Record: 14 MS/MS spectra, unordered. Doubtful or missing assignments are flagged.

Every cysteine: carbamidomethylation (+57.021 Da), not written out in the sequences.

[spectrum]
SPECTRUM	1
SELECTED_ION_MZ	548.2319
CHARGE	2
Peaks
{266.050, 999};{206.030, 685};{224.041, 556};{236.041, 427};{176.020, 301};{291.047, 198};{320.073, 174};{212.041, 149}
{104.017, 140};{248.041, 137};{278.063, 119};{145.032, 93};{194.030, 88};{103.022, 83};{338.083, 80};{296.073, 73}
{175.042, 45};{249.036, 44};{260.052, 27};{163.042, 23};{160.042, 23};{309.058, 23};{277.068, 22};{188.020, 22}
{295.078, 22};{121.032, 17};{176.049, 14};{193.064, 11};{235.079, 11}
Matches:
* M[+15.9949]NDLVDGCR | about even
Observed mass: 1094.449 Da
Fragment matches: -

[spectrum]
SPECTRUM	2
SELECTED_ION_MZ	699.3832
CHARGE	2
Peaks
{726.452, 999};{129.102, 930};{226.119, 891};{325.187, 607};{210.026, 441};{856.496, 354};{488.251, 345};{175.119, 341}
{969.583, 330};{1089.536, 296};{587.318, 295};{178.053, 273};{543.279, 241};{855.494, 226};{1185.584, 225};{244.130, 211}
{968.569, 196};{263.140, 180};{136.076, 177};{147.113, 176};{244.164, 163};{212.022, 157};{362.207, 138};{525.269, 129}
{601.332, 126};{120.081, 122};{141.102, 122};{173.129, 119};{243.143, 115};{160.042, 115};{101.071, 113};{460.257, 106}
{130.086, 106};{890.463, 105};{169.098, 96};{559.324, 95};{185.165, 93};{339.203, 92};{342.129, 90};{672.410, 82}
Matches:
* ADDKLEPIILDR | highly likely
Modified residues: none | Elemental formula: C61H104N16O21 | Precursor mass error: -3.1 ppm | Explained intensity: 19% | Observed mass: 1396.752 Da
Fragment matches: 175.119 [y1], 525.269 [b5-H2O], 543.279 [b5], 726.452 [y6], 855.494 [y7]

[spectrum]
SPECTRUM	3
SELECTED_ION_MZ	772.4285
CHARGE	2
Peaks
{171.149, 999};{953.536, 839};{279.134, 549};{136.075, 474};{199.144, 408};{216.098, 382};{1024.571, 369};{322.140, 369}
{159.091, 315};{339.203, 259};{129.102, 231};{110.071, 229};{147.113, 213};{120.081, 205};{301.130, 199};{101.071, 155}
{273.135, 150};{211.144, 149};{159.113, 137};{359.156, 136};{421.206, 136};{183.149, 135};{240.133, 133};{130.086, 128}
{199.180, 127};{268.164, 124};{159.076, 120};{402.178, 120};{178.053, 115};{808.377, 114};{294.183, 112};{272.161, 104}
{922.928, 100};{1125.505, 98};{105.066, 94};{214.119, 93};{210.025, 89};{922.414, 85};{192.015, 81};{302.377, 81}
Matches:
* TGYVVAPPALSAELR | highly likely
Modified residues: none | Elemental formula: C70H114N18O21 | Precursor mass error: +1.2 ppm | Explained intensity: 28% | Observed mass: 1542.842 Da
Fragment matches: 136.075 [Y immonium], 159.076 [b2], 268.164 [internal VAP], 272.161 [internal ALS], 322.140 [b3], 421.206 [b4], 953.536 [y9], 1024.571 [y10]

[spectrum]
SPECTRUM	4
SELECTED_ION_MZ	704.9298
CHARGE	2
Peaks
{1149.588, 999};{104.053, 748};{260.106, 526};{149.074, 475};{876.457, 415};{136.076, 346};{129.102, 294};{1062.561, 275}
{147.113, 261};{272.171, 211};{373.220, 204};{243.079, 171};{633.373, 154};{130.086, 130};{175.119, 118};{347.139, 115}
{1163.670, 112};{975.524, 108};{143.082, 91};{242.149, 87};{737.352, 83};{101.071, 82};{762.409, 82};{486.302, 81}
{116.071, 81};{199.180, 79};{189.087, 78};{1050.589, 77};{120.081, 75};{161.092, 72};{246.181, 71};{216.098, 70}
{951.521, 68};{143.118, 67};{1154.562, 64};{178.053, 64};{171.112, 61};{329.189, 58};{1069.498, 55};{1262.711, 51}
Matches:
* LLEQVRPDVLVK | highly likely
Modified residues: none | Elemental formula: C64H113N17O18 | Precursor mass error: +0.1 ppm | Explained intensity: 16% | Observed mass: 1407.845 Da
Fragment matches: 101.071 [Q immonium], 129.102 [y1-H2O], 130.086 [y1-NH3], 147.113 [y1], 199.180 [a2], 246.181 [y2], 951.521 [b8], 1050.589 [b9], 1163.670 [b10]

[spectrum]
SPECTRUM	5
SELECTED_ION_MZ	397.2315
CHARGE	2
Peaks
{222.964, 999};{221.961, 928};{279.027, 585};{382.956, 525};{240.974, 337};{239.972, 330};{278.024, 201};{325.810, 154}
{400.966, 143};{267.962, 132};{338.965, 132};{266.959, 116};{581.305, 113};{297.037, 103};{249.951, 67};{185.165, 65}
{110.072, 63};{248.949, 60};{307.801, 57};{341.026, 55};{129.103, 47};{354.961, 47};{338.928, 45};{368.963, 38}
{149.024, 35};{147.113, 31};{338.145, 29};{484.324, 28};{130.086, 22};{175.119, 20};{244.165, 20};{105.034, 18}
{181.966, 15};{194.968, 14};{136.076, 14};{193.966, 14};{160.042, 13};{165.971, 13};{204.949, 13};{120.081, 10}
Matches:
* LVHEAPK | highly likely
Modified residues: none | Elemental formula: C36H60N10O10 | Precursor mass error: -1.2 ppm | Explained intensity: 6% | Observed mass: 792.448 Da
Fragment matches: 110.072 [H immonium], 129.103 [y1-H2O], 130.086 [y1-NH3], 147.113 [y1], 185.165 [a2], 244.165 [y2], 581.305 [y5]

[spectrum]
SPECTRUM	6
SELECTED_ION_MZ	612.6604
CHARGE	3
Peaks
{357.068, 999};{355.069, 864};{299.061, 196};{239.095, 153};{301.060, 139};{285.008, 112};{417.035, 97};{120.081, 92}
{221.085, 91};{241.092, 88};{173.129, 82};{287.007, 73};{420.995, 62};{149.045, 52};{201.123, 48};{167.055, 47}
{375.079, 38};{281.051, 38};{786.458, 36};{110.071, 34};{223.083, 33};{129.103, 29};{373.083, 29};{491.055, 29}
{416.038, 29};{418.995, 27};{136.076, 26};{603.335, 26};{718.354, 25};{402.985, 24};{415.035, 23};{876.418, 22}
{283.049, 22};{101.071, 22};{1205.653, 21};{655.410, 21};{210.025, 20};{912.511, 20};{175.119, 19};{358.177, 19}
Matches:
* QFVAGQPANHALLWGAR | about even
Observed mass: 1834.959 Da
Fragment matches: 101.071 [a1], 110.071 [H immonium], 120.081 [F immonium], 175.119 [y1], 358.177 [b3-NH3], 603.335 [y11(2+)], 786.458 [y7], 1205.653 [y11]

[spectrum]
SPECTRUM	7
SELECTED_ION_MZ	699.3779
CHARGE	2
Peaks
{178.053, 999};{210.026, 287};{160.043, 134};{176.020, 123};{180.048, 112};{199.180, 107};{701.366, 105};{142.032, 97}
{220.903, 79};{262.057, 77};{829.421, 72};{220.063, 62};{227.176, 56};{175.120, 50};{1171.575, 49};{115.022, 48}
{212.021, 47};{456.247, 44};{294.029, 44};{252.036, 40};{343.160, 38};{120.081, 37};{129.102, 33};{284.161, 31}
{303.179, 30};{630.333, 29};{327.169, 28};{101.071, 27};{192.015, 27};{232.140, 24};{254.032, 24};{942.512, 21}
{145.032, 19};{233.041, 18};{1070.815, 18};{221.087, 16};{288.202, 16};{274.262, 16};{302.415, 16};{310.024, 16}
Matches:
* ILNDLQAQQAAGR | almost certain
Modified residues: none | Elemental formula: C58H100N20O20 | Precursor mass error: -0.7 ppm | Explained intensity: 20% | Observed mass: 1396.741 Da
Fragment matches: 101.071 [Q immonium], 175.120 [y1], 199.180 [a2], 227.176 [b2], 232.140 [y2], 303.179 [y3], 456.247 [b4], 630.333 [y6], 701.366 [y7], 829.421 [y8], 942.512 [y9], 1171.575 [y11]

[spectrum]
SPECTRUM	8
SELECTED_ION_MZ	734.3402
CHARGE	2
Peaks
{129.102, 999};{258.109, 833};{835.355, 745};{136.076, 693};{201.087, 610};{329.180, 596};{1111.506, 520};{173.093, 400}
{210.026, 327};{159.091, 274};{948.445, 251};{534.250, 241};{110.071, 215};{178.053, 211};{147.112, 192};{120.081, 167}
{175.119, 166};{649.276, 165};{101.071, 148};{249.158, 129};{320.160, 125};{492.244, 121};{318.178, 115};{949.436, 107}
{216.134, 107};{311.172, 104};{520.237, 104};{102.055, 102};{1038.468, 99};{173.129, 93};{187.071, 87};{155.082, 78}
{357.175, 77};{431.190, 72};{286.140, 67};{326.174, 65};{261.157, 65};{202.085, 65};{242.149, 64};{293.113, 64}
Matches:
* AEGVYIWDSEGNK | almost certain
Modified residues: none | Elemental formula: C65H94N16O23 | Precursor mass error: -1.3 ppm | Explained intensity: 76% | Observed mass: 1466.666 Da
Fragment matches: 102.055 [E immonium], 129.102 [y1-H2O], 136.076 [Y immonium], 147.112 [y1], 159.091 [W immonium], 173.093 [a2], 187.071 [internal EG], 201.087 [b2], 258.109 [b3], 261.157 [y2], 286.140 [internal EGV], 318.178 [y3], 320.160 [internal GVY], 329.180 [a4], 357.175 [b4], 492.244 [a5], 520.237 [b5], 534.250 [y5], 649.276 [y6], 835.355 [y7], 948.445 [y8], 1111.506 [y9]

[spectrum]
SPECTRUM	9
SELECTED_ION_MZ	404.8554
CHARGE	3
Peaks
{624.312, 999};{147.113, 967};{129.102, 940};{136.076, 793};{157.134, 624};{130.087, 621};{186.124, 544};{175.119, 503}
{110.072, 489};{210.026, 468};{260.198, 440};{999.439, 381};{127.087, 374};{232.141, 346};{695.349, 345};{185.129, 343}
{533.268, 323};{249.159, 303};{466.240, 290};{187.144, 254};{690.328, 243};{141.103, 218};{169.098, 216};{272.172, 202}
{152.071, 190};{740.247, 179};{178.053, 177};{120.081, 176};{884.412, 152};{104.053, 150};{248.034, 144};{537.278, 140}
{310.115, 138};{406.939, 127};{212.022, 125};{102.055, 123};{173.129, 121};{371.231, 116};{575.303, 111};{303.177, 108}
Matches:
* NVDGHDADEIK | almost certain
Modified residues: none | Elemental formula: C49H77N15O21 | Precursor mass error: +2.1 ppm | Explained intensity: 39% | Observed mass: 1211.544 Da
Fragment matches: 102.055 [E immonium], 110.072 [H immonium], 129.102 [y1-H2O], 130.087 [y1-NH3], 147.113 [y1], 186.124 [a2], 260.198 [y2], 310.115 [internal DGH], 371.231 [y3-H2O], 575.303 [y5], 690.328 [y6], 884.412 [y8], 999.439 [y9]

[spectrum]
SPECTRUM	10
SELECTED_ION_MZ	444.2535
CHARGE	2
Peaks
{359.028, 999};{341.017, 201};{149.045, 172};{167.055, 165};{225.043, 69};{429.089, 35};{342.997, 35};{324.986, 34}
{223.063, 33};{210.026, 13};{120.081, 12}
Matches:
* AALWLEGK | about even
Observed mass: 886.492 Da
Fragment matches: -

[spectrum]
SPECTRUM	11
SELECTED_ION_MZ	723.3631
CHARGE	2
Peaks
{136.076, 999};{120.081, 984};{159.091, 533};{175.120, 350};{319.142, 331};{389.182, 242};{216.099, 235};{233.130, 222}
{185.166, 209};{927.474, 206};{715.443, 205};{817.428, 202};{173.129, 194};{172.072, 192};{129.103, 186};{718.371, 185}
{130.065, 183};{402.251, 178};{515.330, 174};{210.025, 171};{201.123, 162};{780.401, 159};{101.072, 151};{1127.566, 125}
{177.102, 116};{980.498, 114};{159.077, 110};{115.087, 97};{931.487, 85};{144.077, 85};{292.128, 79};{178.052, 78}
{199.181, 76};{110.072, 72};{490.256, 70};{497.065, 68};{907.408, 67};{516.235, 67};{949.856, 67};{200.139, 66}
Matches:
* SAGFGVFSLNGAYR | highly likely
Modified residues: none | Elemental formula: C66H96N18O19 | Precursor mass error: +1.2 ppm | Explained intensity: 39% | Observed mass: 1444.712 Da
Fragment matches: 120.081 [F immonium], 136.076 [Y immonium], 159.077 [b2], 175.120 [y1], 216.099 [b3], 780.401 [y7], 927.474 [y8], 980.498 [b10]

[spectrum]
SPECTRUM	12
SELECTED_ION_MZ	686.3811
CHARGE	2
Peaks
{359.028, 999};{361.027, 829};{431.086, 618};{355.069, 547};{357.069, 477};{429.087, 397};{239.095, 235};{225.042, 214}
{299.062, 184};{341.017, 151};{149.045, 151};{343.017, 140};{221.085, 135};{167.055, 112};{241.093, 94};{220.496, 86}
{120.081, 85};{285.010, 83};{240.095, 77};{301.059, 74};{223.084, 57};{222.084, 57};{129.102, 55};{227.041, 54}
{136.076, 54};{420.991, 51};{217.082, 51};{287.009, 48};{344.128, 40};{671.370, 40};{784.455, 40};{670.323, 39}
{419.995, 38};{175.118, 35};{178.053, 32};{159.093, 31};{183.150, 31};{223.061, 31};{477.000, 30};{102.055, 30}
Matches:
* MTELLLAAGPLDK | about even
Observed mass: 1370.748 Da
Fragment matches: 102.055 [E immonium], 129.102 [y1-H2O], 344.128 [b3-H2O], 671.370 [y7], 784.455 [y8]

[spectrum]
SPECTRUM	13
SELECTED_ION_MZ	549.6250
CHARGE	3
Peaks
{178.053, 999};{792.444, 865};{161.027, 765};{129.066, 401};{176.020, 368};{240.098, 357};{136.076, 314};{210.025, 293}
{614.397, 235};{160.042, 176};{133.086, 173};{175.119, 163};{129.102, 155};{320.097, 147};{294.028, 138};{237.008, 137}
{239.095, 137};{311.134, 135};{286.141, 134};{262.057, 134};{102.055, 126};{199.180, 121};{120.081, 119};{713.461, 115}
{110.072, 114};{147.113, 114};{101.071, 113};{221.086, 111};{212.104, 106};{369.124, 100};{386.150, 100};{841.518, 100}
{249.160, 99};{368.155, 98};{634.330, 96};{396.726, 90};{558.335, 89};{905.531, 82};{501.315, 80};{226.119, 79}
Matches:
* EQAGADGLLPHQALAR | highly likely
Modified residues: none | Elemental formula: C70H115N23O23 | Precursor mass error: -0.3 ppm | Explained intensity: 29% | Observed mass: 1645.853 Da
Fragment matches: 101.071 [Q immonium], 102.055 [a1], 110.072 [H immonium], 175.119 [y1], 240.098 [b2-H2O], 286.141 [internal DGL], 311.134 [b3-H2O], 368.155 [b4-H2O], 396.726 [y7(2+)], 558.335 [y5], 792.444 [y7], 905.531 [y8]

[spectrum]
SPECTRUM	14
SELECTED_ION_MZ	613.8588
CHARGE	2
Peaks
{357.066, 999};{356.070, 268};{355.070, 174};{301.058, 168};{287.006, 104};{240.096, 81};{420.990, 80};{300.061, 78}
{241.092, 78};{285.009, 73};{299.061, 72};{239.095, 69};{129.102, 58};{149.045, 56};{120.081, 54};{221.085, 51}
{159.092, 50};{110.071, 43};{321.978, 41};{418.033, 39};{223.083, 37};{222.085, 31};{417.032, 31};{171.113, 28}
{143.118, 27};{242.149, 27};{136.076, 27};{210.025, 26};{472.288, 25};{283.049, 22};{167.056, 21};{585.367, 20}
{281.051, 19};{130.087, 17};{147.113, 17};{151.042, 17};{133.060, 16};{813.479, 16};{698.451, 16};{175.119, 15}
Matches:
* GLAATDLIPTVR | highly likely
Modified residues: none | Elemental formula: C54H95N15O17 | Precursor mass error: +0.0 ppm | Explained intensity: 6% | Observed mass: 1225.703 Da
Fragment matches: 143.118 [a2], 171.113 [b2], 175.119 [y1], 242.149 [b3], 472.288 [y4], 585.367 [y5], 698.451 [y6], 813.479 [y7]

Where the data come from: Proteins were subjected to digestion with trypsin. The mass spectrometer used for acquisition was Orbitrap Fusion. Fragment m/z values are singly charged equivalents where a charge could be assigned, and as recorded otherwise.